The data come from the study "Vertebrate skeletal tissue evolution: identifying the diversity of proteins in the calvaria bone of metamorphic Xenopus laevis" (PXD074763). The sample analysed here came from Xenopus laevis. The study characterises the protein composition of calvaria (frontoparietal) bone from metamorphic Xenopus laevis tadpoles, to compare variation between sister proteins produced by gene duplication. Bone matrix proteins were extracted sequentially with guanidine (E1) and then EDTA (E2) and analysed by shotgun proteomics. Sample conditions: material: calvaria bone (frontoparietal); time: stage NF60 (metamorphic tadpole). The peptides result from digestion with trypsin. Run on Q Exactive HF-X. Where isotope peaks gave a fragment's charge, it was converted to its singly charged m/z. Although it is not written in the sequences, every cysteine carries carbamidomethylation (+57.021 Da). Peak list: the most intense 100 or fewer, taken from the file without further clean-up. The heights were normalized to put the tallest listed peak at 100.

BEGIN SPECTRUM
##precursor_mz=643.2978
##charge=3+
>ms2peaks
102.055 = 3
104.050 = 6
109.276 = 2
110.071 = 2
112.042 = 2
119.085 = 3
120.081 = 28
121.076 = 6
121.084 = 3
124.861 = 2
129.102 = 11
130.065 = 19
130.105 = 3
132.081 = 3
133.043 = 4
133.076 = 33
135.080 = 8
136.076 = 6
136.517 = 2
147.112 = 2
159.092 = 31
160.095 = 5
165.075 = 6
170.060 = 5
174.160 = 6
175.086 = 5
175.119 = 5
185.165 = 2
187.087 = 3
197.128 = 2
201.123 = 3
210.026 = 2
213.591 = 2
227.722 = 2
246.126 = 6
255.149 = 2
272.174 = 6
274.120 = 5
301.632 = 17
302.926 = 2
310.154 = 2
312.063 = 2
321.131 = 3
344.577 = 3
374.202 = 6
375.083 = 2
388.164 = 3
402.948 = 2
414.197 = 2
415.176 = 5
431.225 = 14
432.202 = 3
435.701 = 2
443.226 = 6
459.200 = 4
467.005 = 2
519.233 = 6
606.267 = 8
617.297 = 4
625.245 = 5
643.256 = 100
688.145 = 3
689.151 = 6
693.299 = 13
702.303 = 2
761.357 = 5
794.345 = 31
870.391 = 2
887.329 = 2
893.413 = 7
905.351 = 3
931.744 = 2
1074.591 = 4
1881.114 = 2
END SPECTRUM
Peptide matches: {"CLNAWGVSFVTSSSPCR": "99%"}
Formula: C82H126N24O26S2
Theoretical neutral mass: 1926.8717 Da
Cleavages seen: 11 of 16
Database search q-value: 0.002
Order not shown by the fragments: C1-L2, W5-G6, V7-F9, P15-C16
Peak labels: 175.119: y(1)+, 432.202: y(3)+, 519.233: y(4)+, 606.267: y(5)+, 693.299: y(6)+, 794.345: y(7)+, 893.413: y(8)+, 274.120: b(2)+, 388.164: b(3)+, 459.200: b(4)+, 702.303: b(6)+, 415.176: y(3)-NH3+, 870.391: b(8)-H2O+, 133.043: a(1)+, 246.126: a(2)+, 120.081: imm F, 159.092: imm W, 121.084: imm F isotope, 160.095: imm W isotope